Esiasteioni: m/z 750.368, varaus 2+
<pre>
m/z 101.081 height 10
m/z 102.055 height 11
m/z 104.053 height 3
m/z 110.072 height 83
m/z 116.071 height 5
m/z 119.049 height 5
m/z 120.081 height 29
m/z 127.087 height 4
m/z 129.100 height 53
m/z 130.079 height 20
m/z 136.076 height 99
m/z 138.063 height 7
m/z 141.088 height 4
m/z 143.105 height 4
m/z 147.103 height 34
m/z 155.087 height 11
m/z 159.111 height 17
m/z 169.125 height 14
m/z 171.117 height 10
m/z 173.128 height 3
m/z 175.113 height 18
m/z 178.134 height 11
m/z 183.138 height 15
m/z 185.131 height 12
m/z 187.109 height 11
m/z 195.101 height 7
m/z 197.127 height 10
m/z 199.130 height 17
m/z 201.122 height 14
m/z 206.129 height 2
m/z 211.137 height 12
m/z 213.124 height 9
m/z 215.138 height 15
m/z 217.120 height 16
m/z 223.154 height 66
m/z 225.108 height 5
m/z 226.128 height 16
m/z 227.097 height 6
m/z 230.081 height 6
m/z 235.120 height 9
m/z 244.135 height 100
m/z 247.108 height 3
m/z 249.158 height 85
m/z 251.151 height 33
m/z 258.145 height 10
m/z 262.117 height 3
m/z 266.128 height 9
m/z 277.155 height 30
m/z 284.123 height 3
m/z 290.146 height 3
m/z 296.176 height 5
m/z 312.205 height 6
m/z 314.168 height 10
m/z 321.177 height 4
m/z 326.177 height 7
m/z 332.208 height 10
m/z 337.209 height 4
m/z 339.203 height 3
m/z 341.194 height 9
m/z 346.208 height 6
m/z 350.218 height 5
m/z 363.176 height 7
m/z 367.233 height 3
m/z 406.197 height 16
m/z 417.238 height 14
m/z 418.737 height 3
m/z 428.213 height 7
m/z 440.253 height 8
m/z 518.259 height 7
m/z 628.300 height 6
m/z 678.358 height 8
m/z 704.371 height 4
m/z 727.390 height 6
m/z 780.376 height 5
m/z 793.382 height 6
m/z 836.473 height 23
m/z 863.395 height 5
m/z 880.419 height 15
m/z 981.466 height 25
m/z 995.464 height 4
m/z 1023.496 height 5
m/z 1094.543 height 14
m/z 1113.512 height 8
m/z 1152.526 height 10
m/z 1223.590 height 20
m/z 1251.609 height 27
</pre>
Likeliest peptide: YIELTSDNFAQAK
How sure: 99%
PTMs: none
Molecular formula: C67H102N16O23
Calculated monoisotopic mass: 1498.7304 Da
Matched intensity: 29%
Bonds covered: 7 of 12
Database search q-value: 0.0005
Protein: Thioredoxin (trxA, A0A610M288)
Neutral mass: 1498.721 Da
Stretches of unproven order: Y1-I2, N8-A10, Q11-K13
Interpreted peaks:
136.076	immonium Y
249.158	a2
277.155	b2
120.081	immonium F
981.466	y9
1223.590	y11
406.197	b3
880.419	y8
1094.543	y10
201.122	y2-17
102.055	immonium E
678.358	y6
793.382	y7
346.208	y3
863.395	y8-17

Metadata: The sample was sourced from Campylobacter jejuni subsp. jejuni 81116. Sample conditions: strain: 81116; genome: CP000814; material: cells; extract: periplasmic proteins (osmotic shock, TCA precipitation); medium: BHI with 5% fetal bovine serum; time: 16-18 h; setting: microaerobic, 37 °C. Digestion enzyme: trypsin. Analysis was carried out on Q Exactive.